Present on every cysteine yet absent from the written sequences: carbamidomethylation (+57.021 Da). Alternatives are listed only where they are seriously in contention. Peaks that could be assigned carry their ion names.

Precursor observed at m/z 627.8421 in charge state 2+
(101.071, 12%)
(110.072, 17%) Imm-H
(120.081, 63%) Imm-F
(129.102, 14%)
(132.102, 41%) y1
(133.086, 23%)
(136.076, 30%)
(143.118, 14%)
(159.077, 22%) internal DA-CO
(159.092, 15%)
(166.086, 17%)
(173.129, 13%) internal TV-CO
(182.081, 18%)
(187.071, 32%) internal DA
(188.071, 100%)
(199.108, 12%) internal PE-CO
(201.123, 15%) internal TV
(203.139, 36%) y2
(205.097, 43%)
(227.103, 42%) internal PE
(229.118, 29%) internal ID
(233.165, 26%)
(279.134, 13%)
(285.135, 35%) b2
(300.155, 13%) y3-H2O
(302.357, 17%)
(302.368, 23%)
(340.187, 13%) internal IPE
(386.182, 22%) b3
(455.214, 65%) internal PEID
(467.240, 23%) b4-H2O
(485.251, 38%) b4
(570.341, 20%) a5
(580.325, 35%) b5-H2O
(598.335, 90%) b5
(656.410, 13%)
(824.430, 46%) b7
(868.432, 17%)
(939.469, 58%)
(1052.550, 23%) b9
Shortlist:
#1 FHTVIPEIDAL: 0.99
Modified residues: none
Formula: C59H91N13O17
Theoretical neutral mass: 1253.6656 Da
Precursor mass error: +3.2 ppm
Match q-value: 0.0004
Neutral mass: 1253.670 Da
Termini: one end was not made by the enzyme
Order taken from the database: F1-H2, P6-E7, I8-D9

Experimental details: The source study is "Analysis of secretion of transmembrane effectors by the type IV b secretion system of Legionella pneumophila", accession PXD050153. The sample was taken from Legionella pneumophila. Proteins were cut into peptides with trypsin. Setup: Q Exactive, HCD.